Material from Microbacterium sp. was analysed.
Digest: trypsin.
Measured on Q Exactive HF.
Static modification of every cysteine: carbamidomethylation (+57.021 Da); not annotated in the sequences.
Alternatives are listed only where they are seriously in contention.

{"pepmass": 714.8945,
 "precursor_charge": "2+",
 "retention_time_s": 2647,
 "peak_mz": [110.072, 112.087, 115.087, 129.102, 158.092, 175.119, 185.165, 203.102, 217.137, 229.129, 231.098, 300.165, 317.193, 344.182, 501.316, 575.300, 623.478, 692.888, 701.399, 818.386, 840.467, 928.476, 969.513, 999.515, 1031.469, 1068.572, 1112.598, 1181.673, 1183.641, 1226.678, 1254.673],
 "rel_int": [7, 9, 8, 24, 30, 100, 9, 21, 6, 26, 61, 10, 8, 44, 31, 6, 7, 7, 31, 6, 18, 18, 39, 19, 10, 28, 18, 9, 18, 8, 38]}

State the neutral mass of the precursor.
1427.774 Da. Working: subtract the proton mass 1.00728 from the m/z, then multiply by 2.

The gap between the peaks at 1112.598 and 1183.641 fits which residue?
Taking the difference yields 71.043, in agreement with alanine (A), residue mass 71.037.

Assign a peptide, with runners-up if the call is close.
TELVERAEAIAAR (99%)

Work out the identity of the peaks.
175.12 (y(1)) | 317.19 (y(3)) | 501.32 (y(5)) | 701.40 (y(7)) | 231.10 (b(2)) | 344.18 (b(3)) | 928.48 (b(8)) | 999.52 (b(9)) | 1112.60 (b(10)) | 1183.64 (b(11)) | 1254.67 (b(12)) | 158.09 (y(1)-NH3) | 229.13 (y(2)-NH3) | 300.17 (y(3)-NH3) | 840.47 (y(8)-NH3) | 969.51 (y(9)-NH3) | 1068.57 (y(10)-NH3) | 1181.67 (y(11)-NH3) | 203.10 (a(2)) | 1226.68 (a(12)) | 112.09 (Imm-R-NH3)

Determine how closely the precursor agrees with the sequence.
+0.8 ppm, based on a calculated m/z of 714.8939.

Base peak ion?
The signal at m/z 175.119 is annotated y(1): the last residue (R), charge 1+.